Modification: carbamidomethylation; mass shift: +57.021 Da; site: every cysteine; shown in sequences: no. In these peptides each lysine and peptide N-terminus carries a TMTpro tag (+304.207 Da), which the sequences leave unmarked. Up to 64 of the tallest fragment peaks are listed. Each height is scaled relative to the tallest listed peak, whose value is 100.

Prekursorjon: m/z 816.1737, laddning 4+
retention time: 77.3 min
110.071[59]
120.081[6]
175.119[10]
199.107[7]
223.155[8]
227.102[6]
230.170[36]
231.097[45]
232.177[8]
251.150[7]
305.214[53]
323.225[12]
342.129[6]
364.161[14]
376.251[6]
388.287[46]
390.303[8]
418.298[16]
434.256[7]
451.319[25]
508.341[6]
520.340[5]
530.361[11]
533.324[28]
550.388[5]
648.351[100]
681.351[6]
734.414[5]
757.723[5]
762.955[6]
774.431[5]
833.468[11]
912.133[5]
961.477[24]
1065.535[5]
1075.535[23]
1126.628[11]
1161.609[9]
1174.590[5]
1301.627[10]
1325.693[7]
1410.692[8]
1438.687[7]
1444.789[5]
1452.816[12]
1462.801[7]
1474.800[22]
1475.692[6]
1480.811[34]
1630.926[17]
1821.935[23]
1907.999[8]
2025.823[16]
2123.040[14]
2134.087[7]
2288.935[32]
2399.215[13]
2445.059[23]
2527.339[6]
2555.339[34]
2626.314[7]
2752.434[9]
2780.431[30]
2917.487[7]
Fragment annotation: y2 = 231.097, b1 = 418.298, b2 = 533.324, b3 = 648.351, b6 = 961.477, b8 = 1480.811, b11 = 1821.935, b13 = 2123.040, b14 = 2555.339, y15-NH3 = 2399.215, b8-H2O = 1462.801, a1 = 390.303, a8 = 1452.816, a14 = 2527.339, int(PED) = 342.129, int(PEH) = 364.161, int(WDK) = 734.414, int(KPED) = 774.431, int(PTDSK) = 833.468, int(PEDWDK) = 1075.535, imm. H = 110.071, whole tag = 305.214
Peptide: IDDPTDSKPEDWDKPEHIPD
Estimated confidence: fairly high, 90%
Monoisotopic mass: 3260.6659 Da; Bonds covered: 9 of 19; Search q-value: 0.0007; Protein's organism: Mus musculus; Measured neutral mass: 3260.666 Da; Specificity: one end was not made by the enzyme; Residues the ladder does not order: P4-D6, S7-K8, P9-D11, W12-D13, P15-I18, P19-D20

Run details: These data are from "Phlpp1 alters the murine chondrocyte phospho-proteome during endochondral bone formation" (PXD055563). Sample organism: Mus musculus. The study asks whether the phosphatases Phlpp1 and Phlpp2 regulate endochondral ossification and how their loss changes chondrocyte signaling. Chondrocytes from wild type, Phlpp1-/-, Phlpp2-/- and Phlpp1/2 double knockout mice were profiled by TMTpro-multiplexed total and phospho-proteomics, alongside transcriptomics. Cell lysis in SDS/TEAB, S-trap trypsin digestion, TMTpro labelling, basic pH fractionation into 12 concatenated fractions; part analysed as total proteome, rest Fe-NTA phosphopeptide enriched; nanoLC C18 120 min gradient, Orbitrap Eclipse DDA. Experimental condition: material: chondrocytes; extract: total protein (unenriched); fraction: 03. Protein digestion was performed with trypsin.